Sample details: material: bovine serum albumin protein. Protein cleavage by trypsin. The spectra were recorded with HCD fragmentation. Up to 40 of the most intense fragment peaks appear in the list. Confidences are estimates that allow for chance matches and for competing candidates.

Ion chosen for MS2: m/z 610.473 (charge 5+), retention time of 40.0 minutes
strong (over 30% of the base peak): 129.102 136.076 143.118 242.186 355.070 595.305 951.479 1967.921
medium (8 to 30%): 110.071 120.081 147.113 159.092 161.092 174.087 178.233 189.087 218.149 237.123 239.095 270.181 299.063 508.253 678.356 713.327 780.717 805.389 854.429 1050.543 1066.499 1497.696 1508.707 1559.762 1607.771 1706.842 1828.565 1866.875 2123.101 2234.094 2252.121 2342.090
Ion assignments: 110.071 -> imm. H; 129.102 -> y1-H2O; 136.076 -> imm. Y; 147.113 -> y1; 159.092 -> imm. W; 174.087 -> a2; 1508.707 -> y12; 1607.771 -> y13; 1706.842 -> y14; 1866.875 -> y15; 1967.921 -> y16
Call: NSWQEGDTYTC[Carbamidomethyl]VVMHEALHNHYTQK (90%)
Theoretical neutral mass: 3047.3290 Da | Matched intensity: 29% | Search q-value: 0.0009